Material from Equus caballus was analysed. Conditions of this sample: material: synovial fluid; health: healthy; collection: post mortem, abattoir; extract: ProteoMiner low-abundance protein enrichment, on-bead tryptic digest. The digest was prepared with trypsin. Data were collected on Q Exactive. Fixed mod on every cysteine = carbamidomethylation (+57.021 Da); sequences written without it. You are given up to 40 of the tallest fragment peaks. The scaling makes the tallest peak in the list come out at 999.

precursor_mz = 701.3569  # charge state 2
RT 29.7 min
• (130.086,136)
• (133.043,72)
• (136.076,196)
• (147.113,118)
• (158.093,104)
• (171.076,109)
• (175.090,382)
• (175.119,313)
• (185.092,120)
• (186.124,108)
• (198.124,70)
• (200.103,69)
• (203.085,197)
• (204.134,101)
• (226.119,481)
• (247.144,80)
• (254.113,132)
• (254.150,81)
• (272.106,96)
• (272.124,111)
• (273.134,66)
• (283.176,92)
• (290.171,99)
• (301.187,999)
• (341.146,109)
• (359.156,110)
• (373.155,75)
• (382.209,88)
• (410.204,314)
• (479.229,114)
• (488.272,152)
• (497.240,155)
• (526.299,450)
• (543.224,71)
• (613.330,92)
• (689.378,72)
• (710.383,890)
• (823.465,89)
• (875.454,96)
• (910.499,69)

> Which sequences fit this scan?
1. AMSTTSIPSPQPGK (0.99)

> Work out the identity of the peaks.
301.187 -> y3, 710.383 -> y7, 226.119 -> internal PQ, 526.299 -> y5, 175.090 -> a2, 410.204 -> internal PSPQ, 203.085 -> b2, 130.086 -> y1-NH3, 185.092 -> internal PS, 147.113 -> y1, 186.124 -> y2-H2O, 204.134 -> y2, 272.106 -> b3-H2O, 613.330 -> y6, 283.176 -> y3-H2O, 823.465 -> y8, 373.155 -> b4-H2O, 198.124 -> internal PQ-CO, 910.499 -> y9

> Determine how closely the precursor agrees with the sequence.
The deviation from the calculated m/z of 701.3558 is +1.6 ppm.

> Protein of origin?
Drebrin-like protein (DBNL, A0A5F5PJ10), residues 407 to 420.

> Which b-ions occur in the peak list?
b2.